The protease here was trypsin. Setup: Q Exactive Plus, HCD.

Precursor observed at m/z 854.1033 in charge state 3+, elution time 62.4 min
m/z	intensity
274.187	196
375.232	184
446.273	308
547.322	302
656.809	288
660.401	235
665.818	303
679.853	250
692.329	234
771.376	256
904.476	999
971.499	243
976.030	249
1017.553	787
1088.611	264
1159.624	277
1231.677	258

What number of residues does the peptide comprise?
It has 24 residues.

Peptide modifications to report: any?
No.

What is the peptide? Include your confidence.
{"RSEQQAASLEETAAALDEITATVR": "99%"}

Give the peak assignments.
y8 904.48
y9 1017.55
y4 446.27
b12^2 665.82
y5 547.32
b12-18^2 656.81
y11 1159.62
y10 1088.61
b7 771.38
b9 971.50
y6 660.40
b13-18^2 692.33
y2 274.19
y3 375.23

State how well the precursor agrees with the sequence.
That is an error of +4.1 ppm, since the calculated m/z is 854.0998.